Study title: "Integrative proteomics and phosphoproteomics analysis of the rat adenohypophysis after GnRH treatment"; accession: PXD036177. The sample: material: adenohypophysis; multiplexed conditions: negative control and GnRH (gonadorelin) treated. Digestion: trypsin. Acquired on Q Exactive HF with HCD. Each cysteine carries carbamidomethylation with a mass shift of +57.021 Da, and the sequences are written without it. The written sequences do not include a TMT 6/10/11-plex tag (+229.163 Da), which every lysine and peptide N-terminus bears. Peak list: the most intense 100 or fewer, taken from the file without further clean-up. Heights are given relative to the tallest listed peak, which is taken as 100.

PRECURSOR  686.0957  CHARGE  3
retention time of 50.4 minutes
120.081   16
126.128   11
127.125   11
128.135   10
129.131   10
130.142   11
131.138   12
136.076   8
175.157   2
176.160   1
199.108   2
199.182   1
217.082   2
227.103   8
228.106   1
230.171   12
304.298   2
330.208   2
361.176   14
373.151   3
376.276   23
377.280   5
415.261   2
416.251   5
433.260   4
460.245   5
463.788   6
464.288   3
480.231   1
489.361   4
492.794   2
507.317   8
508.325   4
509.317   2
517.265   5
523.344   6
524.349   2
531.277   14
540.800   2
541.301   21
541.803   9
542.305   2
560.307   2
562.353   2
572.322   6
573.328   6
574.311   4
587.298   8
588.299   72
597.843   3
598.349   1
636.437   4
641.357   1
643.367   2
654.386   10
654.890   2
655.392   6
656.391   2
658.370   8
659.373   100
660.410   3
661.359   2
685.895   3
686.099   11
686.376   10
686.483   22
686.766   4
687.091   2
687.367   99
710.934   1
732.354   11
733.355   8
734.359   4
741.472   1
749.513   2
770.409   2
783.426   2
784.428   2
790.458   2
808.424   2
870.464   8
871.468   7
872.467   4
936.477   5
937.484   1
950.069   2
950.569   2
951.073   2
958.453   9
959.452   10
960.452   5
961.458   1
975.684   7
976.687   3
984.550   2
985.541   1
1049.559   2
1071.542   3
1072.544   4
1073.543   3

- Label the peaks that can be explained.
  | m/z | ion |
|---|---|
| 376.276 | y1 +K |
| 523.344 | y2 +F |
| 749.513 | y4 +IL |
| 975.684 | y6 +LL |
| 433.260 | b3++ +YKD |
| 541.301 | b5++ +TN(+0.98) |
| 597.843 | b6++ +L |
| 654.386 | b7++ +L |
| 710.934 | b8++ +I |
| 686.099 | parent+++ |
| 120.081 | imm(F) |
| 136.076 | imm(Y) |
| 230.171 | intact tag |
| 126.128 | reporter ion |
| 127.125 | reporter ion |
| 128.135 | reporter ion |
| 129.131 | reporter ion |
| 130.142 | reporter ion |
| 131.138 | reporter ion |
| 377.280 | y1 isotope |
| 524.349 | y2 isotope |
| 541.803 | b5++ isotope |
| 542.305 | b5++ 2nd isotope |
| 598.349 | b6++ isotope |
| 654.890 | b7++ isotope |
| 976.687 | y6 isotope |

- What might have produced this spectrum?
  YKDTN(+0.98)LLILFK
Assignment confidence: very high, 98%
Competing matches: none

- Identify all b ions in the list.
  b3, b5, b6, b7 and b8.

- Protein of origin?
  Lupus La protein homolog (Ssb, P38656), residues 175 to 185 (other genes whose proteins hold it: 1).

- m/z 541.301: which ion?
  For m/z 541.301, the assignment is b5++: the first 5 residues (YKDTN), charge 2+.

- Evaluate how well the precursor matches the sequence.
  By calculation the m/z is 686.0936, which means an error of +3.1 ppm.